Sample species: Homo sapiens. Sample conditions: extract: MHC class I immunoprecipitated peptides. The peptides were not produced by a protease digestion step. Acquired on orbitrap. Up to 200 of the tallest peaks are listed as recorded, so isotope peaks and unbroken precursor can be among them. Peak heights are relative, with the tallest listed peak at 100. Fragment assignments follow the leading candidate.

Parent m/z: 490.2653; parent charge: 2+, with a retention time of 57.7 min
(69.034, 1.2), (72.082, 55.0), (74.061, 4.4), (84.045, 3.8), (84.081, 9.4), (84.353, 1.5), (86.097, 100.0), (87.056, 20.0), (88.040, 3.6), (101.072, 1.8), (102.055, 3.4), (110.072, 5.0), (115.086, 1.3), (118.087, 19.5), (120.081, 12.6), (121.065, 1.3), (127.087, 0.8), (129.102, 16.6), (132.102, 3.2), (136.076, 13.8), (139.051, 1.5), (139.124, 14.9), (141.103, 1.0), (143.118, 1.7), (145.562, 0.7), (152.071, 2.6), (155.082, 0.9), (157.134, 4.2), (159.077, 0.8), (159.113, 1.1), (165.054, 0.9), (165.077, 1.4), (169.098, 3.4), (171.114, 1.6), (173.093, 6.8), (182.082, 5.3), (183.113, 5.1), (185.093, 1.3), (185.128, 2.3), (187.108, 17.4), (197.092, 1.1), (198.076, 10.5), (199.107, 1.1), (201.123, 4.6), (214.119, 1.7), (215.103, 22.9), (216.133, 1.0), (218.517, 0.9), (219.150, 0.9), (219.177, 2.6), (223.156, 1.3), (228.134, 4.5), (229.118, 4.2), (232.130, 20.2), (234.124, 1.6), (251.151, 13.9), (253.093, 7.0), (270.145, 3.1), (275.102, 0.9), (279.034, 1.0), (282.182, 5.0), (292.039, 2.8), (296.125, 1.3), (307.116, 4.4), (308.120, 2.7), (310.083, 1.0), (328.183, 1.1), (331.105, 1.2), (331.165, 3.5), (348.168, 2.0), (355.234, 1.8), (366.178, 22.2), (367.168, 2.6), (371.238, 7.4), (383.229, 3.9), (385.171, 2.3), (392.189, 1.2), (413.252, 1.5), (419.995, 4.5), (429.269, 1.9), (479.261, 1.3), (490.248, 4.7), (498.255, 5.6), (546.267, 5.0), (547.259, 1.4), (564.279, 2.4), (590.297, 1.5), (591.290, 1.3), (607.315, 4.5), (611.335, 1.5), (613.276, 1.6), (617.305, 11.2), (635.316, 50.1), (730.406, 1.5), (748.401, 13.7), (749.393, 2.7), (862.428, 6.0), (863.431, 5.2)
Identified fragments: 118.087 = y1; 232.130 = y2; 251.151 = b2; 366.178 = b3; 564.279 = b5; 635.316 = b6; 748.401 = b7; 214.119 = y2-H2O; 215.103 = y2-NH3; 348.168 = b3-H2O; 546.267 = b5-H2O; 617.305 = b6-H2O; 223.156 = a2; 155.082 = internal TA-H2O; 157.134 = internal AL-CO; 171.114 = internal PT-CO; 173.093 = internal TA; 185.128 = internal AL; 199.107 = internal PT; 228.134 = internal LN; 253.093 = internal HD; 270.145 = internal PTA; 383.229 = internal PTAL; 385.171 = internal DPTA; 72.082 = V immonium; 74.061 = T immonium; 86.097 = L/I immonium; 87.056 = N immonium; 88.040 = D immonium; 110.072 = H immonium
Ranking:
#1 LHDPTALNV - 0.99
Elemental formula: C43H70N12O14; Error: +2.7 ppm; Source protein: Caskin-2 (CASKIN2, Q8WXE0); Neutral mass: 978.516 Da